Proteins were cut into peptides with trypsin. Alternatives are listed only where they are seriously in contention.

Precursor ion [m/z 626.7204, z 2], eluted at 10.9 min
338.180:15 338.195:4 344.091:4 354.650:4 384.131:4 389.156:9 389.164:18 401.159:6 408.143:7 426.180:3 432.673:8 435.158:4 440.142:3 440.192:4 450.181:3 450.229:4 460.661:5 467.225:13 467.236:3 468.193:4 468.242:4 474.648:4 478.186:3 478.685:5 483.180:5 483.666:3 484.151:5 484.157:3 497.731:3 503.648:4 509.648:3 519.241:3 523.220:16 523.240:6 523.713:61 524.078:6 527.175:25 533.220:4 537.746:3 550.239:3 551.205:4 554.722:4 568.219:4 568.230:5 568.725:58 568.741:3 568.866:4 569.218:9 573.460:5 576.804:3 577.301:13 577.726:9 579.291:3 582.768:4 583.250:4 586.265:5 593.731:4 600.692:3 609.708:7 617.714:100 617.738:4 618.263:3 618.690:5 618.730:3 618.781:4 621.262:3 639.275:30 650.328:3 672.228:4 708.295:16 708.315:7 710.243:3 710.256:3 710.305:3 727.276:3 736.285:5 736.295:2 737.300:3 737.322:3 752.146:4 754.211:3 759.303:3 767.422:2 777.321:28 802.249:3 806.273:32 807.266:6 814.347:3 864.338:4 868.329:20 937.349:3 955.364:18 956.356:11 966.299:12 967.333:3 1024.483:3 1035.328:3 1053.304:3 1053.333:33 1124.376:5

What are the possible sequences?
QASC(+57.02)S(+79.97)GDEYR
How sure: 99%
Runners-up: none close

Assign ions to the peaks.
y2	338.180
y6-H3PO4 2+	354.650
internal DEY	408.143
y3	467.225
y7-H2O 2+	474.648
y8-H3PO4 2+	478.186
y8 2+	527.175
prec-H3PO4 2+	577.726
prec-H2O 2+	617.714
y5-H2O	621.262
y5	639.275
y6-H3PO4	708.295
y6	806.273
y7-H3PO4	868.329
y8-H3PO4	955.364
y7	966.299
y8-H2O	1035.328
y8	1053.333
y9	1124.376

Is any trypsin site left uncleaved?
Missed cleavages: none.

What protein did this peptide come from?
Phosphoacetylglucosamine mutase (PGM3, O95394), residues 197 to 206.